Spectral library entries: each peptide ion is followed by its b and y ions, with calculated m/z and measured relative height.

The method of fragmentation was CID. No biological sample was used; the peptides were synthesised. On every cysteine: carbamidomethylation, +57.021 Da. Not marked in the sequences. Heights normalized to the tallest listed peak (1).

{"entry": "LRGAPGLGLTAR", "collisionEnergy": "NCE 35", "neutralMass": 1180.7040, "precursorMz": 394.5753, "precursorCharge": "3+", "peak_list": [[175.119, 0.016, "y(1)"], [230.648, 0.070, "y(4)(2+)"], [246.156, 0.114, "y(2)"], [248.156, 0.011, "b(5)(2+)"], [259.158, 0.141, "y(5)(2+)"], [270.192, 0.010, "b(2)"], [276.666, 0.011, "b(6)(2+)"], [315.700, 0.054, "y(6)(2+)"], [327.214, 0.003, "b(3)"], [333.208, 1.000, "b(7)(2+)"], [347.204, 0.632, "y(3)"], [361.719, 0.309, "b(8)(2+)"], [398.251, 0.001, "b(4)"], [418.261, 0.735, "b(9)(2+)"], [428.256, 0.002, "y(9)(2+)"], [460.288, 0.169, "y(4)"], [468.785, 0.205, "b(10)(2+)"], [495.304, 0.009, "b(5)"], [504.303, 0.019, "b(11)(2+)"], [517.309, 0.476, "y(5)"], [534.817, 0.013, "y(11)(2+)"], [552.325, 0.086, "b(6)"], [630.393, 0.008, "y(6)"], [665.409, 0.263, "b(7)"], [687.415, 0.003, "y(7)"], [722.431, 0.093, "b(8)"], [784.468, 0.001, "y(8)"]]}

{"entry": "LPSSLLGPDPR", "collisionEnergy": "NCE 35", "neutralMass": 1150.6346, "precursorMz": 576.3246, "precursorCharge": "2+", "peak_list": [[175.119, 0.032, "y(1)"], [211.144, 0.004, "b(2)"], [272.172, 0.735, "y(2)"], [298.176, 0.002, "b(3)"], [384.224, 0.001, "y(7)(2+)"], [385.208, 0.006, "b(4)"], [387.199, 0.001, "y(3)"], [427.740, 0.001, "y(8)(2+)"], [471.256, 0.004, "y(9)(2+)"], [484.251, 0.026, "y(4)"], [498.292, 0.042, "b(5)"], [519.783, 0.026, "y(10)(2+)"], [541.273, 0.080, "y(5)"], [611.376, 0.066, "b(6)"], [654.357, 0.048, "y(6)"], [668.398, 0.034, "b(7)"], [765.451, 0.001, "b(8)"], [767.441, 0.014, "y(7)"], [854.473, 0.005, "y(8)"], [880.477, 1.000, "b(9)"], [941.505, 0.017, "y(9)"], [977.530, 0.002, "b(10)"], [1038.558, 0.001, "y(10)"]]}

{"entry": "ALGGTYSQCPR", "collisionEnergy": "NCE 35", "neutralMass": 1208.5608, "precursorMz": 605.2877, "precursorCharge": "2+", "peak_list": [[175.119, 0.012, "y(1)"], [185.128, 0.084, "b(2)"], [242.150, 0.070, "b(3)"], [272.172, 0.318, "y(2)"], [299.171, 0.049, "b(4)"], [324.150, 0.002, "y(5)(2+)"], [400.219, 0.196, "b(5)"], [405.682, 0.055, "y(6)(2+)"], [432.202, 0.598, "y(3)"], [456.206, 0.118, "y(7)(2+)"], [484.716, 0.076, "y(8)(2+)"], [513.227, 0.917, "y(9)(2+)"], [560.261, 0.354, "y(4)"], [563.282, 0.230, "b(6)"], [569.769, 0.103, "y(10)(2+)"], [647.293, 0.841, "y(5)"], [650.314, 0.068, "b(7)"], [778.373, 0.158, "b(8)"], [810.356, 1.000, "y(6)"], [911.404, 0.290, "y(7)"], [938.404, 0.181, "b(9)"], [968.425, 0.148, "y(8)"], [1025.447, 0.705, "y(9)"], [1035.456, 0.017, "b(10)"]]}

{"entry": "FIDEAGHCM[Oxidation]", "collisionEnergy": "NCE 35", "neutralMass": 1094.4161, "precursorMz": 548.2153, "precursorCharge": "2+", "peak_list": [[166.053, 0.007, "y(1)"], [261.160, 0.136, "b(2)"], [296.104, 0.001, "y(5)(2+)"], [326.084, 0.030, "y(2)"], [360.626, 0.001, "y(6)(2+)"], [376.187, 0.068, "b(3)"], [418.139, 0.015, "y(7)(2+)"], [463.143, 0.052, "y(3)"], [465.692, 0.006, "b(8)(2+)"], [474.681, 0.023, "y(8)(2+)"], [505.229, 0.055, "b(4)"], [520.164, 1.000, "y(4)"], [576.266, 0.042, "b(5)"], [591.201, 0.131, "y(5)"], [633.288, 0.009, "b(6)"], [720.244, 0.078, "y(6)"], [770.347, 0.030, "b(7)"], [835.271, 0.645, "y(7)"], [930.377, 0.022, "b(8)"], [948.355, 0.014, "y(8)"]]}

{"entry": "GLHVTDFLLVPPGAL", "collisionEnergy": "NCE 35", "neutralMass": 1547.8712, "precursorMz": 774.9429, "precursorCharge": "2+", "peak_list": [[260.160, 0.001, "y(3)"], [308.172, 0.001, "b(3)"], [357.213, 0.052, "y(4)"], [407.240, 0.001, "b(4)"], [442.237, 0.001, "b(8)(2+)"], [454.266, 0.944, "y(5)"], [498.779, 0.001, "b(9)(2+)"], [508.288, 0.002, "b(5)"], [548.313, 0.001, "b(10)(2+)"], [553.334, 0.039, "y(6)"], [596.840, 0.002, "b(11)(2+)"], [623.315, 0.005, "b(6)"], [645.366, 0.005, "b(12)(2+)"], [666.419, 0.008, "y(7)"], [673.877, 0.010, "b(13)(2+)"], [709.396, 0.064, "b(14)(2+)"], [746.432, 0.014, "y(14)(2+)"], [779.503, 0.001, "y(8)"], [883.467, 0.015, "b(8)"], [926.571, 0.004, "y(9)"], [996.551, 0.070, "b(9)"], [1041.598, 0.002, "y(10)"], [1095.620, 1.000, "b(10)"], [1142.646, 0.002, "y(11)"], [1192.672, 0.008, "b(11)"], [1241.714, 0.001, "y(12)"], [1289.725, 0.001, "b(12)"], [1346.747, 0.001, "b(13)"], [1378.773, 0.001, "y(13)"], [1417.784, 0.001, "b(14)"]]}

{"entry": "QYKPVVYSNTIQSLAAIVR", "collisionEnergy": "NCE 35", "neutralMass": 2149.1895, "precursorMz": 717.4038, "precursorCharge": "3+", "peak_list": [[259.142, 0.004, "b(4)(2+)"], [265.176, 0.001, "y(5)(2+)"], [274.187, 0.229, "y(2)"], [292.129, 0.038, "b(2)"], [358.211, 0.010, "b(6)(2+)"], [365.235, 0.009, "y(7)(2+)"], [387.271, 0.236, "y(3)"], [420.224, 0.111, "b(3)"], [429.264, 0.073, "y(8)(2+)"], [458.309, 0.448, "y(4)"], [483.258, 0.027, "b(8)(2+)"], [485.806, 0.049, "y(9)(2+)"], [517.277, 0.014, "b(4)"], [529.346, 0.564, "y(5)"], [536.330, 0.027, "y(10)(2+)"], [540.280, 0.042, "b(9)(2+)"], [590.803, 0.217, "b(10)(2+)"], [593.351, 0.043, "y(11)(2+)"], [616.345, 0.103, "b(5)"], [642.430, 0.251, "y(6)"], [647.346, 0.302, "b(11)(2+)"], [711.375, 0.018, "b(12)(2+)"], [729.462, 0.389, "y(7)"], [754.891, 0.078, "b(13)(2+)"], [767.933, 0.023, "y(14)(2+)"], [811.433, 0.272, "b(14)(2+)"], [817.467, 0.020, "y(15)(2+)"], [846.951, 0.423, "b(15)(2+)"], [857.520, 1.000, "y(8)"], [865.994, 0.040, "y(16)(2+)"], [878.477, 0.064, "b(7)"], [882.470, 0.330, "b(16)(2+)"], [930.041, 0.185, "y(17)(2+)"], [939.012, 0.590, "b(17)(2+)"], [965.509, 0.030, "b(8)"], [970.604, 0.312, "y(9)"], [988.546, 0.273, "b(18)(2+)"], [1011.573, 0.012, "y(18)(2+)"], [1071.652, 0.037, "y(10)"], [1079.552, 0.037, "b(9)"], [1180.600, 0.036, "b(10)"], [1185.695, 0.026, "y(11)"], [1272.727, 0.010, "y(12)"], [1293.684, 0.057, "b(11)"], [1421.742, 0.004, "b(12)"], [1435.790, 0.003, "y(13)"]]}

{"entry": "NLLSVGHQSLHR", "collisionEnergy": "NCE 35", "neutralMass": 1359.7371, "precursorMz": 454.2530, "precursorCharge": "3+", "peak_list": [[175.119, 0.002, "y(1)"], [213.135, 0.002, "y(3)(2+)"], [228.134, 0.101, "b(2)"], [256.651, 0.001, "y(4)(2+)"], [312.178, 0.007, "y(2)"], [320.680, 0.005, "y(5)(2+)"], [341.218, 0.077, "b(3)"], [361.203, 0.001, "b(7)(2+)"], [389.209, 0.004, "y(6)(2+)"], [417.720, 0.040, "y(7)(2+)"], [425.233, 0.009, "b(8)(2+)"], [425.262, 0.009, "y(3)"], [428.250, 0.016, "b(4)"], [467.254, 0.042, "y(8)(2+)"], [468.749, 0.001, "b(9)(2+)"], [510.770, 0.382, "y(9)(2+)"], [512.294, 0.010, "y(4)"], [525.291, 0.002, "b(10)(2+)"], [527.319, 0.003, "b(5)"], [567.312, 1.000, "y(10)(2+)"], [584.340, 0.001, "b(6)"], [593.820, 0.003, "b(11)(2+)"], [623.854, 0.012, "y(11)(2+)"], [640.353, 0.004, "y(5)"], [721.399, 0.001, "b(7)"], [834.433, 0.001, "y(7)"], [933.501, 0.001, "y(8)"], [936.490, 0.001, "b(9)"]]}

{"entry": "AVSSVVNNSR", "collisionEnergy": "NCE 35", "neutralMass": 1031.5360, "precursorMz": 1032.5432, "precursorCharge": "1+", "peak_list": [[345.177, 0.134, "b(4)"], [376.194, 0.216, "y(3)"], [444.245, 0.626, "b(5)"], [490.237, 0.616, "y(4)"], [543.314, 0.333, "b(6)"], [589.305, 0.504, "y(5)"], [657.357, 0.197, "b(7)"], [688.374, 0.975, "y(6)"], [771.400, 0.197, "b(8)"], [775.406, 1.000, "y(7)"], [858.432, 0.243, "b(9)"], [862.438, 0.429, "y(8)"], [961.506, 0.302, "y(9)"]]}

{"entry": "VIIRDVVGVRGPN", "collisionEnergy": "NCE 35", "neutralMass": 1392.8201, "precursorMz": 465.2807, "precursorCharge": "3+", "peak_list": [[133.061, 0.001, "y(1)"], [213.160, 0.117, "b(2)"], [222.122, 0.001, "y(4)(2+)"], [230.114, 0.013, "y(2)"], [241.676, 0.002, "b(4)(2+)"], [271.656, 0.025, "y(5)(2+)"], [287.135, 0.091, "y(3)"], [299.190, 0.015, "b(5)(2+)"], [300.167, 0.296, "y(6)(2+)"], [326.244, 0.012, "b(3)"], [348.724, 0.235, "b(6)(2+)"], [349.701, 0.471, "y(7)(2+)"], [398.258, 0.566, "b(7)(2+)"], [426.769, 0.122, "b(8)(2+)"], [443.236, 0.115, "y(4)"], [456.749, 0.034, "y(9)(2+)"], [476.303, 0.012, "b(9)(2+)"], [482.345, 0.013, "b(4)"], [534.799, 0.036, "y(10)(2+)"], [542.305, 0.115, "y(5)"], [554.353, 0.399, "b(10)(2+)"], [582.864, 0.117, "b(11)(2+)"], [591.341, 0.885, "y(11)(2+)"], [597.372, 0.033, "b(5)"], [599.326, 1.000, "y(6)"], [631.391, 0.008, "b(12)(2+)"], [647.883, 0.080, "y(12)(2+)"], [696.440, 0.425, "b(6)"], [698.394, 0.144, "y(7)"], [795.509, 0.138, "b(7)"], [797.463, 0.010, "y(8)"], [852.530, 0.035, "b(8)"]]}

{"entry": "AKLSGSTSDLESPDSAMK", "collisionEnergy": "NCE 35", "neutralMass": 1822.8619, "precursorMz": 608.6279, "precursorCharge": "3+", "peak_list": [[175.099, 0.029, "y(3)(2+)"], [200.139, 0.054, "b(2)"], [229.142, 0.022, "b(5)(2+)"], [276.128, 0.046, "y(5)(2+)"], [278.153, 0.073, "y(2)"], [313.223, 0.061, "b(3)"], [323.182, 0.049, "b(7)(2+)"], [324.655, 0.348, "y(6)(2+)"], [349.190, 0.085, "y(3)"], [368.171, 0.263, "y(7)(2+)"], [400.255, 0.083, "b(4)"], [424.211, 0.134, "b(9)(2+)"], [432.692, 0.074, "y(8)(2+)"], [436.222, 0.127, "y(4)"], [457.277, 0.093, "b(5)"], [480.753, 0.409, "b(10)(2+)"], [489.234, 0.111, "y(9)(2+)"], [544.309, 0.437, "b(6)"], [545.275, 0.590, "b(11)(2+)"], [551.249, 0.202, "y(5)"], [588.791, 0.554, "b(12)(2+)"], [590.264, 0.811, "y(11)(2+)"], [637.317, 0.020, "b(13)(2+)"], [640.787, 0.030, "y(12)(2+)"], [645.357, 0.055, "b(7)"], [648.302, 0.688, "y(6)"], [684.303, 0.090, "y(13)(2+)"], [694.831, 0.072, "b(14)(2+)"], [712.814, 0.094, "y(14)(2+)"], [732.389, 0.147, "b(8)"], [735.334, 1.000, "y(7)"], [738.347, 0.097, "b(15)(2+)"], [756.330, 0.137, "y(15)(2+)"], [773.865, 0.146, "b(16)(2+)"], [812.872, 0.112, "y(16)(2+)"], [839.385, 0.187, "b(17)(2+)"], [847.416, 0.445, "b(9)"], [864.377, 0.693, "y(8)"], [960.500, 0.198, "b(10)"], [977.461, 0.090, "y(9)"], [1089.542, 0.133, "b(11)"], [1176.574, 0.042, "b(12)"], [1424.621, 0.011, "y(14)"]]}

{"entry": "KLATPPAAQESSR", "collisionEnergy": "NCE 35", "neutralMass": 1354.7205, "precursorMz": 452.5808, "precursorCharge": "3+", "peak_list": [[157.115, 0.010, "b(3)(2+)"], [175.095, 0.046, "y(3)(2+)"], [175.119, 0.046, "y(1)"], [207.639, 0.003, "b(4)(2+)"], [239.616, 0.018, "y(4)(2+)"], [242.186, 0.055, "b(2)"], [256.166, 0.051, "b(5)(2+)"], [262.151, 0.109, "y(2)"], [303.646, 0.462, "y(5)(2+)"], [304.692, 0.180, "b(6)(2+)"], [313.223, 0.052, "b(3)"], [339.164, 0.398, "y(6)(2+)"], [340.211, 0.248, "b(7)(2+)"], [349.183, 0.633, "y(3)"], [375.729, 0.841, "b(8)(2+)"], [414.271, 0.521, "b(4)"], [423.209, 0.041, "y(8)(2+)"], [439.758, 0.863, "b(9)(2+)"], [471.736, 0.663, "y(9)(2+)"], [478.226, 1.000, "y(4)"], [504.280, 0.687, "b(10)(2+)"], [511.324, 0.159, "b(5)"], [522.259, 0.047, "y(10)(2+)"], [547.796, 0.149, "b(11)(2+)"], [557.778, 0.023, "y(11)(2+)"], [591.312, 0.042, "b(12)(2+)"], [606.284, 0.505, "y(5)"], [608.377, 0.021, "b(6)"], [614.320, 0.068, "y(12)(2+)"], [677.321, 0.155, "y(6)"], [679.414, 0.489, "b(7)"], [748.358, 0.072, "y(7)"], [750.451, 0.310, "b(8)"], [845.411, 0.018, "y(8)"], [878.509, 0.030, "b(9)"], [942.464, 0.001, "y(9)"]]}